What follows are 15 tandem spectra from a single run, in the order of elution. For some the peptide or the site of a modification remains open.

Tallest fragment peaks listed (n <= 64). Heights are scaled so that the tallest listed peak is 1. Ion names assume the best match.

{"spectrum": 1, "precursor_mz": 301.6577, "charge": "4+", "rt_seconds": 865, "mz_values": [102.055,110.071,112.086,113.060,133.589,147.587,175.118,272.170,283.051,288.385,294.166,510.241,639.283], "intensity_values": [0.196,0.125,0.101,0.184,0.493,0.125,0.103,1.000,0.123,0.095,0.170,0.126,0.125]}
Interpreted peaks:
102.055,immonium E
110.071,immonium H
112.086,immonium R-NH3
147.587,b2^2
175.118,y1
272.170,y2
294.166,b2
510.241,THRD internal
Suggested sequence: RHETHRDPR (confidence 0.90)

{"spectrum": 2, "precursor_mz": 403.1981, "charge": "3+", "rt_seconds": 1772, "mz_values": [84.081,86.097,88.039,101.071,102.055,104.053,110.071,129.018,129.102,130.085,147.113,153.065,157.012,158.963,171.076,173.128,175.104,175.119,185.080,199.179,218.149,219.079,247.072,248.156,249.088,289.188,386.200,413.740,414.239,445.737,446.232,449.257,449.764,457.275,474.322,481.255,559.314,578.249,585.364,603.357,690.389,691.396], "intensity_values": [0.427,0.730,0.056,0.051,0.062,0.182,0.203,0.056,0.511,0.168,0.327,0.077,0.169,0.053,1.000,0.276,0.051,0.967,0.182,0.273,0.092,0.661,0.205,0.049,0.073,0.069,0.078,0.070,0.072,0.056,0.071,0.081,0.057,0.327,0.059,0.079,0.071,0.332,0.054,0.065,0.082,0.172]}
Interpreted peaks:
84.081,immonium K-NH3
88.039,a1
104.053,immonium M
129.102,y1-H2O
130.085,y1-NH3
147.113,y1
218.149,y2
219.079,a2
247.072,b2
289.188,y3
413.740,y9-CH4SO^2
414.239,y9-CH4SO^2 M+1
445.737,y9^2
449.257,y10-CH4SO^2
457.275,y5
481.255,y10^2
585.364,y6
Suggested sequence: DMAGTM[+15.9949]KPAAAK (confidence 0.99)

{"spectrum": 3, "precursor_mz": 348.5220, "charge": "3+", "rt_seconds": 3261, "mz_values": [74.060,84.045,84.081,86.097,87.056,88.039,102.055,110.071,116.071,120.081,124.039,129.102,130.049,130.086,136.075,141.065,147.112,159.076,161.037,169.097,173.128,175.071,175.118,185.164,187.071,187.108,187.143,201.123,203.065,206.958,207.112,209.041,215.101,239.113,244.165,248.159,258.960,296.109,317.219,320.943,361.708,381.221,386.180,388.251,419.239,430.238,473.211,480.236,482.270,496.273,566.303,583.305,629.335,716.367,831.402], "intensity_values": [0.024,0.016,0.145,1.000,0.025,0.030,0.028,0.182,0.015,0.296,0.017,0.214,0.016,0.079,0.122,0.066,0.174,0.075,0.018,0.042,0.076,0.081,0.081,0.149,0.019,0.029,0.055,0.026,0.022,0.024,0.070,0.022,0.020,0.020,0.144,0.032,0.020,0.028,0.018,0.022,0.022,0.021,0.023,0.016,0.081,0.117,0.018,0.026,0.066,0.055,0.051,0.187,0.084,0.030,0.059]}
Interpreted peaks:
74.060,y1^2
84.081,immonium K-NH3
86.097,immonium L/I
88.039,immonium D
110.071,immonium H
120.081,immonium F
129.102,y1-H2O
130.086,y1-NH3
147.112,y1
175.071,DS-CO internal
185.164,a2
187.108,VD-CO internal
203.065,DS internal
215.101,VD internal
239.113,TH internal
244.165,y2
381.221,y3
386.180,FTH internal
473.211,SFTH internal
482.270,y4
629.335,y5
716.367,y6
831.402,y7
Suggested sequence: LVDSFTHPK (confidence 0.99)

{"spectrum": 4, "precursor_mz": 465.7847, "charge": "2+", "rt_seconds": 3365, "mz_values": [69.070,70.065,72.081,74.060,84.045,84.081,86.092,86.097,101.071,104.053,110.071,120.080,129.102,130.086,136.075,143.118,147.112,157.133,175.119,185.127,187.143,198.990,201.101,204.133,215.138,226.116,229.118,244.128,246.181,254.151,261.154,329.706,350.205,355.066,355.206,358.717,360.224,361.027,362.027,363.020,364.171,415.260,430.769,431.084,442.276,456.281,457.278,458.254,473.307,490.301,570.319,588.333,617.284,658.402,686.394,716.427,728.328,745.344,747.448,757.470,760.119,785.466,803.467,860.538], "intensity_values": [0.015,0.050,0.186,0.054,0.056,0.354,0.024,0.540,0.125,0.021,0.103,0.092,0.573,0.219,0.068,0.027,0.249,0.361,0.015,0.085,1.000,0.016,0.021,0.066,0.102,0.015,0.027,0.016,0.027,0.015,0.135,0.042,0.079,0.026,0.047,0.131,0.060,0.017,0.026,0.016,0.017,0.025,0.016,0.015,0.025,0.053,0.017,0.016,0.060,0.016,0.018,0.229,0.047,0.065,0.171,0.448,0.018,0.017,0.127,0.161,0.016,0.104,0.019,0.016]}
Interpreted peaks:
72.081,immonium V
74.060,a1
84.081,immonium K-NH3
86.097,immonium L/I
129.102,y1-H2O
130.086,y1-NH3
147.112,y1
187.143,a2
204.133,y2
215.138,b2
229.118,DL internal
244.128,y3-NH3
261.154,y3
350.205,y7-NH3^2
358.717,y7^2
360.224,y4
415.260,y8^2
456.281,y5-NH3
458.254,b4
473.307,y5
570.319,y6-H2O
588.333,y6
716.427,y7
Suggested sequence: TIKDLVGGK (confidence 0.99)

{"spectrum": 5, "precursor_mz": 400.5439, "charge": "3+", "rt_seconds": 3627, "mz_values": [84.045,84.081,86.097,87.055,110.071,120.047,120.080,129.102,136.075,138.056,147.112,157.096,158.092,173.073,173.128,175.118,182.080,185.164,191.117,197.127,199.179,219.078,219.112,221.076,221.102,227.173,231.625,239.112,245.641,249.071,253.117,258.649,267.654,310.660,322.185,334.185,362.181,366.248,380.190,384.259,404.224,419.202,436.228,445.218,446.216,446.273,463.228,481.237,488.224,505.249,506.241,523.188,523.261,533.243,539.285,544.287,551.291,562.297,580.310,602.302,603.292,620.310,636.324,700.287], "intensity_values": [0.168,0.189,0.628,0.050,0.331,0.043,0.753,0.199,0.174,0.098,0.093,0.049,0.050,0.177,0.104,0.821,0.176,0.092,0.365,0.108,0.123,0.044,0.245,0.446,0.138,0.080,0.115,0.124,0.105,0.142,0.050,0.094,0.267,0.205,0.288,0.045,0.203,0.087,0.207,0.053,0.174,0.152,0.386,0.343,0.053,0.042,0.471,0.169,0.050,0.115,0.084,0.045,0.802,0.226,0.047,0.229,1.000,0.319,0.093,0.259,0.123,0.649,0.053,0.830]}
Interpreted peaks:
84.045,immonium E-H2O
86.097,immonium L/I
87.055,immonium N
110.071,immonium H
120.080,immonium F
158.092,y1-NH3
175.118,y1
197.127,VP internal
221.102,HT-H2O internal
239.112,HT internal
310.660,y5^2
322.185,y2
362.181,b3-H2O
380.190,b3
419.202,y3-NH3
436.228,y3
463.228,b4-H2O
481.237,b4
505.249,y4-H2O
523.261,y4
562.297,b5-H2O
580.310,b5
602.302,y5-H2O
603.292,y5-NH3
620.310,y5
Suggested sequence: ELHTVPSNFR (confidence 0.99)

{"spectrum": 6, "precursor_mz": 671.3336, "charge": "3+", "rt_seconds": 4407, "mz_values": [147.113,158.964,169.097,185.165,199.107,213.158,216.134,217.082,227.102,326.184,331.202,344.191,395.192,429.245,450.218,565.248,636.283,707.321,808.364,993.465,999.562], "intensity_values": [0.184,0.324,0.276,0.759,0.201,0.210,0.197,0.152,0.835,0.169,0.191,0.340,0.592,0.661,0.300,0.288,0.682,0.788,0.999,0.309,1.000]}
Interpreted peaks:
147.113,y1
169.097,PA internal
185.165,a2
199.107,PE-CO internal
213.158,b2
217.082,SE internal
227.102,PE internal
395.192,PAPE internal
450.218,y4
565.248,y5
636.283,y6
707.321,y7
808.364,y8
993.465,y10
Suggested sequence: VIPAPEPVSENATAADSSEK (confidence 0.90)

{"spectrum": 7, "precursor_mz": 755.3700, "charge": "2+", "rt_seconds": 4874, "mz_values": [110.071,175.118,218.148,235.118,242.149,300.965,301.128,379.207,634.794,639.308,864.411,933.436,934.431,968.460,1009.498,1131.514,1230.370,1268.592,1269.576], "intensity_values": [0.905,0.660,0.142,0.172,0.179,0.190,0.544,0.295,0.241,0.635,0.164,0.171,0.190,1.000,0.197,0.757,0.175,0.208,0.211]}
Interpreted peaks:
110.071,immonium H
175.118,y1
242.149,b2
301.128,HY internal
379.207,b3
634.794,y10^2
639.308,y5
968.460,y8
1131.514,y9
1268.592,y10
Suggested sequence: LQHYTLDYVSDR (confidence 0.90)

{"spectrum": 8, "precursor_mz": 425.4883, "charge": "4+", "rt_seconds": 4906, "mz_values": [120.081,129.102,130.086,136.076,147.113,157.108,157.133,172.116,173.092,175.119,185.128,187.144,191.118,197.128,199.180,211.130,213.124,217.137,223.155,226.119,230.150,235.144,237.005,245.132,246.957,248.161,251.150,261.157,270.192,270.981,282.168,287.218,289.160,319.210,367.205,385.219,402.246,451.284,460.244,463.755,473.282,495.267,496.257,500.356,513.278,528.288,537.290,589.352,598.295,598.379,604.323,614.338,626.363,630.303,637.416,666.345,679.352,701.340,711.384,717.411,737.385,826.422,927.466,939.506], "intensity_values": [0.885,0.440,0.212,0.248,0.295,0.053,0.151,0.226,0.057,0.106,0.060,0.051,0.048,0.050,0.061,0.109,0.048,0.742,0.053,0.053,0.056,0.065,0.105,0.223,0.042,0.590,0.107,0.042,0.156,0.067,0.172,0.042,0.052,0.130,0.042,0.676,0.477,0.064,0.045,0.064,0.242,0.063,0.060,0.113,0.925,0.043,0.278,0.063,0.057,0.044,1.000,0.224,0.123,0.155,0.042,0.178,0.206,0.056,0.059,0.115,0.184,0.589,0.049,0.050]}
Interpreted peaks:
120.081,immonium F
129.102,y1-H2O
130.086,y1-NH3
147.113,y1
173.092,y3-H2O^2
230.150,y2-H2O
248.161,y2
270.192,b2
367.205,b3-H2O
385.219,b3
460.244,y4
463.755,y8^2
495.267,b4-H2O
496.257,b4-NH3
513.278,b4
528.288,y9-H2O^2
537.290,y9^2
626.363,b5
Suggested sequence: RLDQIFVRPNPDTK (confidence 0.99)

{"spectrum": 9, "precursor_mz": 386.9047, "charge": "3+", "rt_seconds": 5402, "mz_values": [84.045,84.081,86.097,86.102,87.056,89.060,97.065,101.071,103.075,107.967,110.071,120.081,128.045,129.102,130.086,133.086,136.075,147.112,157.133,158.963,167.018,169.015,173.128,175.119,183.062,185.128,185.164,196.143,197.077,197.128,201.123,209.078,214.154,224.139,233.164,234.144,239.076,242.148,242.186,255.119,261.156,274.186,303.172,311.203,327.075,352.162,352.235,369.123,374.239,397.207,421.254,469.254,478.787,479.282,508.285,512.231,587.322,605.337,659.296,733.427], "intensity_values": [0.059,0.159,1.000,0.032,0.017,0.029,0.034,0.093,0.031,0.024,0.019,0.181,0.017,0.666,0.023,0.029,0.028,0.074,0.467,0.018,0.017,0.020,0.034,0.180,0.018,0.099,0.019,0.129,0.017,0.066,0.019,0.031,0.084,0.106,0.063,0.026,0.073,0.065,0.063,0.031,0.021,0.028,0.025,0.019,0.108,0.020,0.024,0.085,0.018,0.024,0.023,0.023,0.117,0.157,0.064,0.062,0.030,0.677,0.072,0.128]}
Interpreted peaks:
84.045,immonium Q-NH3
84.081,immonium K-NH3
86.097,immonium L/I
101.071,immonium Q
120.081,immonium F
157.133,a2
175.119,y1
185.128,b2
214.154,LQ-CO internal
242.148,LQ internal
242.186,LK internal
274.186,y2
303.172,y5^2
421.254,y3
478.787,y8-H2O^2
479.282,y8-NH3^2
508.285,y4
587.322,y5-H2O
605.337,y5
733.427,y6
Suggested sequence: ALQLKPSFVR (confidence 0.99)

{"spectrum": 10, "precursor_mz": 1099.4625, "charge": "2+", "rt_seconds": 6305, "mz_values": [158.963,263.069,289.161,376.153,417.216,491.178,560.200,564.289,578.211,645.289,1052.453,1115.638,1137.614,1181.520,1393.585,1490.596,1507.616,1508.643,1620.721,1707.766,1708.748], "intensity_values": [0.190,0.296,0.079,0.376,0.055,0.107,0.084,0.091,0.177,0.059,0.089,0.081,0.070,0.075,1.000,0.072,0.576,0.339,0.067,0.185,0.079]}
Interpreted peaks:
263.069,b2
289.161,y2
376.153,b3
417.216,y3
491.178,b4
560.200,b5-H2O
564.289,y4
578.211,b5
1052.453,y8
1181.520,y9
1393.585,y11
1490.596,y12-NH3
1507.616,y12
1620.721,y13
1707.766,y14
Suggested sequence: M[+15.9949]DLDSINPDETEEEFQNR (confidence 0.99)

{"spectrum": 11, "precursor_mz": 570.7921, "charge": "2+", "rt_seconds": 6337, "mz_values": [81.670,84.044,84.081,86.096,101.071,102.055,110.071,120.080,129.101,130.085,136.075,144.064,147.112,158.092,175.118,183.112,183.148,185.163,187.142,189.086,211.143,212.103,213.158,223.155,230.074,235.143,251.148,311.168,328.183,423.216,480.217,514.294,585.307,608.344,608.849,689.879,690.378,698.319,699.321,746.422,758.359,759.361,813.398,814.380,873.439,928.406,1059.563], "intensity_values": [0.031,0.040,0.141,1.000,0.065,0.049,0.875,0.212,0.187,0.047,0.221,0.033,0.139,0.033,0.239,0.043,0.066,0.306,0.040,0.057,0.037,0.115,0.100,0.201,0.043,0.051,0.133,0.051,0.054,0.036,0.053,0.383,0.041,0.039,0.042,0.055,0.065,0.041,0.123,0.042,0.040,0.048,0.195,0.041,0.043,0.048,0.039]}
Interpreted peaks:
84.044,immonium Q-NH3
84.081,immonium K-NH3
86.096,immonium L/I
101.071,immonium Q
120.080,immonium F
129.101,y1-H2O
130.085,y1-NH3
136.075,immonium Y
147.112,y1
185.163,a2
213.158,b2
328.183,b3
585.307,y4
699.321,y5-NH3
813.398,y6
814.380,b7-NH3
928.406,y7
Suggested sequence: LVDPMFQYK (confidence 0.95)

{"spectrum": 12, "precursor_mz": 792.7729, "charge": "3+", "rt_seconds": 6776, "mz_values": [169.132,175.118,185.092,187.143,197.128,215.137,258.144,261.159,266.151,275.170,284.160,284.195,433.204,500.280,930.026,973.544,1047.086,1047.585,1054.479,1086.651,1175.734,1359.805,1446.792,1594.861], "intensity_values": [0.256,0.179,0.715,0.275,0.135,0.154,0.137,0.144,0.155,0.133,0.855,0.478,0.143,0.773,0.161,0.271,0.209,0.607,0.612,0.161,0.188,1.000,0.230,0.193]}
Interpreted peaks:
169.132,PV-CO internal
185.092,b2
197.128,PV internal
258.144,y2-NH3
266.151,b3-H2O
275.170,y2
284.160,b3
500.280,y4
930.026,y17^2
973.544,y18^2
1047.086,y19^2
1175.734,y10
1359.805,y12
Suggested sequence: SPVFSGVTNQPSPIRPVLPQQK (confidence 0.90)

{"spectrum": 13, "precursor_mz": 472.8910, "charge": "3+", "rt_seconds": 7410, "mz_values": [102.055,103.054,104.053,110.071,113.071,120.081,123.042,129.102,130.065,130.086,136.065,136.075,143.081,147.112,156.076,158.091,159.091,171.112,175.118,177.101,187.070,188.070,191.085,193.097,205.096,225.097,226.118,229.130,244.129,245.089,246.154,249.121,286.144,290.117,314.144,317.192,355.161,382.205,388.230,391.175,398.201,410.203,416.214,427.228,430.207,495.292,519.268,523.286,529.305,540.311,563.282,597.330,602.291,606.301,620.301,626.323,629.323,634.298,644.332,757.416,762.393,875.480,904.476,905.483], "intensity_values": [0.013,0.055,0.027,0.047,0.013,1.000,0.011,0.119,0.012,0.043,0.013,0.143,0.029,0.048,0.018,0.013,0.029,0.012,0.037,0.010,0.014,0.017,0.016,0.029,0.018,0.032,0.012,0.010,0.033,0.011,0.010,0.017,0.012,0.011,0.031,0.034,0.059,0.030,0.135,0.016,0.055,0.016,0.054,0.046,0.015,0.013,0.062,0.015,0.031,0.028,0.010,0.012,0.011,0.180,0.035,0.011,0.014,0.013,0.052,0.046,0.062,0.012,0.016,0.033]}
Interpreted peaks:
102.055,immonium E
120.081,immonium F
136.075,immonium Y
159.091,immonium W
187.070,GE internal
205.096,y1
244.129,DK internal
249.121,TF internal
391.175,y2
398.201,b4-H2O
416.214,b4
430.207,DKW internal
519.268,y3
563.282,b5
602.291,b6-H2O
620.301,b6
634.298,y4
Suggested sequence: KGETFGYDKWW (confidence 0.99)

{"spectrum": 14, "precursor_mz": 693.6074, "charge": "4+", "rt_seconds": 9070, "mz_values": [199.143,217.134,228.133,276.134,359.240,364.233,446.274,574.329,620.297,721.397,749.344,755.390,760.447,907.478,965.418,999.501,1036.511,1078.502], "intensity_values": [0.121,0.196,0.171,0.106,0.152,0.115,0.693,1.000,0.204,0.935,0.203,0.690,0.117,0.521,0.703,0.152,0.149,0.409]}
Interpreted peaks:
199.143,b2
276.134,FQ internal
359.240,y3
446.274,y4
574.329,y5
721.397,y6
907.478,y7
1036.511,y8
Suggested sequence: VVGIAHLEKQEESDSIEWFQSALR (confidence 0.90)

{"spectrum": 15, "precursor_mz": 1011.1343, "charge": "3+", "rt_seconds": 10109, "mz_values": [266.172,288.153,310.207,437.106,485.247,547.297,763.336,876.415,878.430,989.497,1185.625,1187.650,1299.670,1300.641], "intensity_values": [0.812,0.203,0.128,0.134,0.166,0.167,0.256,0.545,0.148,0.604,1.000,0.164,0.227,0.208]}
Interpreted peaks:
485.247,y3
763.336,y5
876.415,y6
989.497,y7
1185.625,y9
1299.670,y10
Suggested sequence: EALGSMGNDAPLAC[+45.9877]LNENPVLLYDYFR (confidence 0.60)

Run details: In terms of species, the sample is from Saccharomyces cerevisiae. The peptides result from digestion with trypsin. Which instrument? Q Exactive.